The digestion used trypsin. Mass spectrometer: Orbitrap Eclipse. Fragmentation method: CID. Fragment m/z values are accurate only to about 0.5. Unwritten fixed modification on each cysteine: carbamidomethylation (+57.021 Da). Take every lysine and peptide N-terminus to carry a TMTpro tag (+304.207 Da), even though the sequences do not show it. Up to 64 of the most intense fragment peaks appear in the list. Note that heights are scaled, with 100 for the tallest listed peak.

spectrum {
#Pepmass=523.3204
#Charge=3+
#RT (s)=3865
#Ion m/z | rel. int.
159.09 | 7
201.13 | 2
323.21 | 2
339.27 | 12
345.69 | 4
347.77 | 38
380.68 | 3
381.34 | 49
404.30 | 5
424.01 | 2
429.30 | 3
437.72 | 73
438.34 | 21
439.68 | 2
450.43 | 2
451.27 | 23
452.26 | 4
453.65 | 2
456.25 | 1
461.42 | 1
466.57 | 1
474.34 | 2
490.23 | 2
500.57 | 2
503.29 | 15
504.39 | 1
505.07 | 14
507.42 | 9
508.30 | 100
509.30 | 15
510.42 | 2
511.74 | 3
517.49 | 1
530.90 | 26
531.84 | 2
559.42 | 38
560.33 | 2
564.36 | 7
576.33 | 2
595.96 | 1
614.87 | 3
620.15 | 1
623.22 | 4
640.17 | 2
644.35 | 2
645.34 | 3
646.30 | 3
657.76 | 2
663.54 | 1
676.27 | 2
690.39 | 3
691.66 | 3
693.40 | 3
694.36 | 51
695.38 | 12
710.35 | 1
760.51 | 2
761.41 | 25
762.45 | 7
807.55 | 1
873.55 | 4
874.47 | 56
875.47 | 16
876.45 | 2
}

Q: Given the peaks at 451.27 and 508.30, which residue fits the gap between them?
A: The separation is 57.03, consistent with glycine (G) at residue mass 57.02.

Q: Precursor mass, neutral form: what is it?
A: 1566.939 Da [(m/z − 1.00728) × 3].

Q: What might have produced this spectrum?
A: TAVNALWGK
Reliability: 99%

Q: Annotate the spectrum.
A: 508.30 is y2, 437.72 is b6^2+, 874.47 is b6, 694.36 is y3, 381.34 is b5^2+, 559.42 is b8^2+, 347.77 is y3^2+, 530.90 is b7^2+, 761.41 is b5, 451.27 is y1, 875.47 is b6 13C, 509.30 is y2 13C, 695.38 is y3 13C, 159.09 is imm W, 762.45 is b5 13C, 404.30 is y4^2+, 452.26 is y1 13C, 345.69 is b4^2+, 690.39 is b4, 490.23 is y2-H2O

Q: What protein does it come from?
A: Hemoglobin subunit delta (HBD, P02042), residues 10 to 18.

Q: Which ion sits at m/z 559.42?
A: m/z 559.42: b8^2+, the first 8 residues (TAVNALWG), charge 2+.

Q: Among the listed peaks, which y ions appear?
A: y1, y2, y3 and y4.

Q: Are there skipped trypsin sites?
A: Zero missed sites.